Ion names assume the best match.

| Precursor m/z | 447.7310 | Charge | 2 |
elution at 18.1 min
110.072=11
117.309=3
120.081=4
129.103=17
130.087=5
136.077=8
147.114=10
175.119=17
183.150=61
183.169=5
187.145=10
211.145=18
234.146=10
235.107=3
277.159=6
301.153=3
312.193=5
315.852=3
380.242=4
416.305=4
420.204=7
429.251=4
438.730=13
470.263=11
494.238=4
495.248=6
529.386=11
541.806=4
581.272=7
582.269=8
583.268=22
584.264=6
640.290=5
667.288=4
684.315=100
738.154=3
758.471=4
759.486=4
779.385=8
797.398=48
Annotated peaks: y1 +R 175.119; y3 +MN 420.204; y4 +Y 583.268; y5 +T 684.315; y6 +L 797.398; b2 +PL 211.145; b3 +T 312.193; y5-17 667.288; y6-18 779.385; a2 183.150; Imm-Y 136.077
Ranked matches:
  PLTYMNR, probability 0.98
Modified residues: none; Intensity explained: 62%; Backbone bonds with an ion: 5 of 6; Protein: Peptidyl-tRNA hydrolase (pth, A0A1M6CUZ0)

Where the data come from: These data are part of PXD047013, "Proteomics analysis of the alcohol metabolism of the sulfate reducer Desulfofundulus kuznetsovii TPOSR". Taxonomy: Desulfofundulus sp. TPOSR. The sample: strain: TPOSR (DSM 110707); genome: GCF_011393055.1; material: cells; treatment: lactate (20 mM) as electron donor; time: mid-exponential phase. Digestion was done with trypsin. For these measurements the instrument was Orbitrap Exploris 480 and fragmentation was done by HCD.